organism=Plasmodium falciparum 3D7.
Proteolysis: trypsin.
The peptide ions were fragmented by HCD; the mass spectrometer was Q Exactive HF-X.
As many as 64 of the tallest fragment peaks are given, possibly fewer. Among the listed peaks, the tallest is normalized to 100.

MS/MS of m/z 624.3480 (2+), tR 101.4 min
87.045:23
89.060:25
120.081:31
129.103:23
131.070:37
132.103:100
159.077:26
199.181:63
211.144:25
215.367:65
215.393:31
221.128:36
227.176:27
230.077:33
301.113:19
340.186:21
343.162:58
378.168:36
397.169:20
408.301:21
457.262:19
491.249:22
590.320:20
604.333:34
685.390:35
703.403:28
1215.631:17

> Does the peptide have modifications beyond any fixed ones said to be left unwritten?
None.

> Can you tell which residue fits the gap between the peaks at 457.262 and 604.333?
The separation is 147.071, consistent with phenylalanine (F) at residue mass 147.068.

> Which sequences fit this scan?
LLTEFVLNDAL
Certainty: 0.99
Other candidates: none

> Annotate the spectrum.
- 132.103: y1
- 199.181: a2
- 343.162: internal LND
- 378.168: internal TEF
- 685.390: b6-H2O
- 604.333: b5
- 120.081: imm F
- 703.403: b6
- 227.176: b2
- 491.249: internal LTEF
- 301.113: internal NDA
- 457.262: b4

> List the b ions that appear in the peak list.
b2, b4, b5 and b6.

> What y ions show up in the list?
y1.